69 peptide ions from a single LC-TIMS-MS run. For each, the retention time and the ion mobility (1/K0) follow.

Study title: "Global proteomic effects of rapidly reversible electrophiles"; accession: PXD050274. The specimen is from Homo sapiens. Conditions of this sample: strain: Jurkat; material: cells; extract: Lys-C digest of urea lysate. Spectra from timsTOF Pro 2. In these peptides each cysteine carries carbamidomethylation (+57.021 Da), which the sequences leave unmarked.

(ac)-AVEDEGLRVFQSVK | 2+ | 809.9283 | 39.9 min | 1.093
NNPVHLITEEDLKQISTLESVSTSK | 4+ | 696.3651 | 39.5 min | 0.886
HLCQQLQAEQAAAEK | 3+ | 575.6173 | 21.5 min | 0.799
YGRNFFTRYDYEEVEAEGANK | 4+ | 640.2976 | 30.6 min | 0.865
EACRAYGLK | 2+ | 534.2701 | 17.3 min | 0.823
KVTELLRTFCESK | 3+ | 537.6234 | 28.9 min | 0.771
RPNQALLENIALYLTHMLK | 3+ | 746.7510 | 52.2 min | 0.976
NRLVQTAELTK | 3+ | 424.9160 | 22.2 min | 0.731
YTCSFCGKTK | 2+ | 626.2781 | 17.4 min | 0.899
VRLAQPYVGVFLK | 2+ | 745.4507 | 36.7 min | 1.038
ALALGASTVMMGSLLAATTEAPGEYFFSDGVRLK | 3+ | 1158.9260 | 55.4 min | 1.109
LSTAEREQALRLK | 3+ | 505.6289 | 21.4 min | 0.795
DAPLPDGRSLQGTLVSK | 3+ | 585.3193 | 30.9 min | 0.770
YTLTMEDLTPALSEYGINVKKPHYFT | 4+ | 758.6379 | 42.7 min | 0.963
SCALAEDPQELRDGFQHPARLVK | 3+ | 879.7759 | 30.5 min | 0.989
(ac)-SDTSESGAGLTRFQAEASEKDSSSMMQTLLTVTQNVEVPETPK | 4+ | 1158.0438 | 47.9 min | 1.256
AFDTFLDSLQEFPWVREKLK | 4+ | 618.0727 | 48.8 min | 0.819
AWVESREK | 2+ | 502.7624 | 16.5 min | 0.805
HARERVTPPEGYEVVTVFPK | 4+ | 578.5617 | 30.1 min | 0.859
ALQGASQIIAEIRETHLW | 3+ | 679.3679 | 47.2 min | 0.901
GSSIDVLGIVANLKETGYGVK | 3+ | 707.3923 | 45.2 min | 0.938
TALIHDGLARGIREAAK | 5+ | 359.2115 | 24.9 min | 0.735
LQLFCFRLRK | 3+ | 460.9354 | 34.4 min | 0.712
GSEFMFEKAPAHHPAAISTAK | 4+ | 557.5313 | 24.5 min | 0.850
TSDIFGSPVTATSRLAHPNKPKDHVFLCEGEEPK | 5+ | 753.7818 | 29.7 min | 0.968
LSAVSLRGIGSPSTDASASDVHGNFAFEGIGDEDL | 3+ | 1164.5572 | 41.9 min | 1.073
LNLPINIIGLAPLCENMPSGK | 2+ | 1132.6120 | 50.9 min | 1.216
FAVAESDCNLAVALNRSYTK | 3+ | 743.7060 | 34.5 min | 0.959
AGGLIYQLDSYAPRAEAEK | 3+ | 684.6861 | 36.0 min | 0.932
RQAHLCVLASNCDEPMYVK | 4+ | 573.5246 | 27.7 min | 0.861
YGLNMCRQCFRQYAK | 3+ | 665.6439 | 26.1 min | 0.850
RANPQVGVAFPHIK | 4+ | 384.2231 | 27.3 min | 0.720
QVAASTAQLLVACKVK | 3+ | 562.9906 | 29.8 min | 0.867
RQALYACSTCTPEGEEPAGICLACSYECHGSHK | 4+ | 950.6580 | 29.3 min | 1.045
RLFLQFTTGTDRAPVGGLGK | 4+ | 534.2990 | 34.6 min | 0.792
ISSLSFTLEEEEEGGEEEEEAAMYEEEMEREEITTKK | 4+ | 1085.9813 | 40.7 min | 1.148
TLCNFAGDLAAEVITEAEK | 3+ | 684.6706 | 50.7 min | 0.921
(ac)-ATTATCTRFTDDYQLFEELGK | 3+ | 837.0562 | 43.9 min | 0.989
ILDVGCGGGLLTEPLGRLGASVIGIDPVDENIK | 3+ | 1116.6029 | 50.0 min | 1.072
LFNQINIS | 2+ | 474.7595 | 37.1 min | 0.774
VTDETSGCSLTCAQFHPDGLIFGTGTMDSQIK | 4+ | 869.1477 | 40.6 min | 1.048
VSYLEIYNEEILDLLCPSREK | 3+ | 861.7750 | 52.0 min | 1.038
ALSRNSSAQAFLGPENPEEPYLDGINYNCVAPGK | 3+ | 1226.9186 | 38.2 min | 1.089
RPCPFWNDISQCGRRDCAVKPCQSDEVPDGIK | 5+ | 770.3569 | 29.6 min | 0.968
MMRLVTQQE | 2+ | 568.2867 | 26.3 min | 0.826
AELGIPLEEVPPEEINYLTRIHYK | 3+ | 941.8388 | 43.0 min | 0.995
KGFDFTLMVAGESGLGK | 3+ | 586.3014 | 40.9 min | 0.853
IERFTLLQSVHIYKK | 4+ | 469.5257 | 31.7 min | 0.734
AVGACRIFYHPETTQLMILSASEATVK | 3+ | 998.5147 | 39.2 min | 1.050
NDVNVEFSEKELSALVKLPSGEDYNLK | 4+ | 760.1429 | 42.8 min | 0.963
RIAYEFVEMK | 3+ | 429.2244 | 30.6 min | 0.716
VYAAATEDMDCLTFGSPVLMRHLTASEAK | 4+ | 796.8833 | 40.0 min | 0.933
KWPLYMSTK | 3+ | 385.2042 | 29.6 min | 0.710
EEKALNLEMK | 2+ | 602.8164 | 37.4 min | 0.927
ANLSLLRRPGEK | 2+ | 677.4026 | 23.2 min | 0.964
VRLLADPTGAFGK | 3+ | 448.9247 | 32.1 min | 0.795
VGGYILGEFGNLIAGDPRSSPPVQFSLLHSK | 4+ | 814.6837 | 47.1 min | 0.980
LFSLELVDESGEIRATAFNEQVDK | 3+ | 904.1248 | 43.1 min | 0.969
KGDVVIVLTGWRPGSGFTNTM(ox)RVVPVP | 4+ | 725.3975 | 41.3 min | 0.976
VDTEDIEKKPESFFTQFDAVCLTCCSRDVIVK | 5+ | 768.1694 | 40.9 min | 0.918
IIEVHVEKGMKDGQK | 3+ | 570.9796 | 22.4 min | 0.811
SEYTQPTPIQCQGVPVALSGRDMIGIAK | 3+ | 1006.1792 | 37.7 min | 1.105
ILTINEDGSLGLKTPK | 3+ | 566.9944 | 32.2 min | 0.875
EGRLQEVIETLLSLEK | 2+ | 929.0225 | 53.2 min | 1.110
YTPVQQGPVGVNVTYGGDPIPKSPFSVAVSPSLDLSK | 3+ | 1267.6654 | 43.4 min | 1.154
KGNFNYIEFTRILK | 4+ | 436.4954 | 36.7 min | 0.728
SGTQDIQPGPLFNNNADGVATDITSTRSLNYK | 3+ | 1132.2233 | 37.5 min | 1.144
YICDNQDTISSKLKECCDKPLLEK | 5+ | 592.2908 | 28.4 min | 0.860
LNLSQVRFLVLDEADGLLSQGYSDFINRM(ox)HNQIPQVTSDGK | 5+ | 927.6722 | 54.1 min | 1.012